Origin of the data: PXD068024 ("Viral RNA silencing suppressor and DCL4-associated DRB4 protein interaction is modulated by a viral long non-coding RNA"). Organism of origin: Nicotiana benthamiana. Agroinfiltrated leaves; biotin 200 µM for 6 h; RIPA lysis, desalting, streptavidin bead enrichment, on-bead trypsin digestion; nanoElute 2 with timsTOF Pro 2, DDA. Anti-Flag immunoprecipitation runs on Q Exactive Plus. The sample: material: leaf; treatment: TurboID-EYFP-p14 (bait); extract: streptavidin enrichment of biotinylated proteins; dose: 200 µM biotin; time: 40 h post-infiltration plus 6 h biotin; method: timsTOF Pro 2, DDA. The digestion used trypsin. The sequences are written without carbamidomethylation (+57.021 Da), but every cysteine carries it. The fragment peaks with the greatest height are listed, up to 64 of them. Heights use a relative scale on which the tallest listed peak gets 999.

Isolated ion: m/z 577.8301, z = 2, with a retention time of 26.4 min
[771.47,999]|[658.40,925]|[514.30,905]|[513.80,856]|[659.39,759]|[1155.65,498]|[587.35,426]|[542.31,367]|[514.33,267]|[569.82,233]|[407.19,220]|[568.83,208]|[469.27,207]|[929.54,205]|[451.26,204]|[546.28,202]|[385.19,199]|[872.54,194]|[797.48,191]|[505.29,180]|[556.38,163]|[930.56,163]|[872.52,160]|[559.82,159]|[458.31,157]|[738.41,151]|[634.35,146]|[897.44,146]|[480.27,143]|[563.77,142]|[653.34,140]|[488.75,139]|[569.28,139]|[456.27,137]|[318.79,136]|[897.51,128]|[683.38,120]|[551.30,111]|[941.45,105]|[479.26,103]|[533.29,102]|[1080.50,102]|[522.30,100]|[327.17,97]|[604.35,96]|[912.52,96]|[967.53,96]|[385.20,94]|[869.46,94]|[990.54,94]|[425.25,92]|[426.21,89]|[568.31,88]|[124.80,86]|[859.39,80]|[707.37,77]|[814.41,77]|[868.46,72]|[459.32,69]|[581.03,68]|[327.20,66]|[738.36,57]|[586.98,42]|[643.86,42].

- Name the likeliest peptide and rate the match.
  AGPGTIAEAVIR (0.99)

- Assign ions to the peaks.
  [(456.27, "y9-H2O++"), (458.31, "y4"), (479.26, "b6-H2O"), (505.29, "y10-NH3++"), (513.80, "y10++"), (514.30, "y10++ isotope"), (542.31, "y11++"), (568.31, "b7"), (568.83, "p-H2O++"), (587.35, "y5"), (658.40, "y6"), (771.47, "y7"), (872.52, "y8"), (912.52, "y9-NH3"), (929.54, "y9")]

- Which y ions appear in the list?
  y4, y5, y6, y7, y8, y9, y10 and y11.

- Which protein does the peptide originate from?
  Probable monogalactosyldiacylglycerol synthase, chloroplastic (MGD A, Q9FZL3, Nicotiana tabacum), residues 434 to 445.

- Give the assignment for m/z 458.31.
  m/z: 458.31 | Ion: y4 | Description: the last 4 residues (AVIR), charge 1+

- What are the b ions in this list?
  b7.